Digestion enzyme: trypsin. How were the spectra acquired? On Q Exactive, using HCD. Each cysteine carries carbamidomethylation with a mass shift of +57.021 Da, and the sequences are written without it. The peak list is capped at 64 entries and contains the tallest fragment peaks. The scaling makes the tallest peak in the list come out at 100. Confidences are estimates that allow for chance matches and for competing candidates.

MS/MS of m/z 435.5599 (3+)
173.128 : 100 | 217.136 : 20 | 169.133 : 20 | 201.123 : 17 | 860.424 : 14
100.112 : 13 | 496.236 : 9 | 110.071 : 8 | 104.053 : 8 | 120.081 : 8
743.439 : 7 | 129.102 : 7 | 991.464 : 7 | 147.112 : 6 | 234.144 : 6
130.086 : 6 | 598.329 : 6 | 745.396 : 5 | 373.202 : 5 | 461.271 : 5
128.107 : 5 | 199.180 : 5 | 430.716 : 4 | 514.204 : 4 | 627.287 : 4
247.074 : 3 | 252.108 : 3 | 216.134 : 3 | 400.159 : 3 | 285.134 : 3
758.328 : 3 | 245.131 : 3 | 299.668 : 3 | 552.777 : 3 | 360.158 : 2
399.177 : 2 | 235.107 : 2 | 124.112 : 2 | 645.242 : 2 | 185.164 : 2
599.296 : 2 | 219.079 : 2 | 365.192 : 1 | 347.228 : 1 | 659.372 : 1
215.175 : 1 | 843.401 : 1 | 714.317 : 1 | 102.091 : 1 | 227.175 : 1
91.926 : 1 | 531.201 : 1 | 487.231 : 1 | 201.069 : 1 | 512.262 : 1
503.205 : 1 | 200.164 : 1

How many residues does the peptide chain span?
Length: 11 residues.

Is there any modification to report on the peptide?
None.

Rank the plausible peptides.
SLIMDFHNLSK [99%]

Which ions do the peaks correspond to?
imm. M = 104.05, imm. H = 110.07, imm. F = 120.08, y1-H2O = 129.10, y1-NH3 = 130.09, y1 = 147.11, a2 = 173.13, int(LI-CO) = 199.18, b2 = 201.12, y2-H2O = 216.13, int(IM-CO) = 217.14, int(MD-CO) = 219.08, int(LI) = 227.18, y2 = 234.14, int(IM) = 245.13, int(MD) = 247.07, int(HN) = 252.11, int(FH) = 285.13, y5^2 = 299.67, y3 = 347.23, int(IMD) = 360.16, int(HNL) = 365.19, y6^2 = 373.20, int(FHN) = 399.18, int(DFH) = 400.16, y7^2 = 430.72, y4 = 461.27, y8-H2O^2 = 487.23, y8^2 = 496.24, int(FHNL) = 512.26, int(DFHN) = 514.20, int(MDFH) = 531.20, y9^2 = 552.78, y5 = 598.33, y6 = 745.40, y7-NH3 = 843.40, y7 = 860.42, y8 = 991.46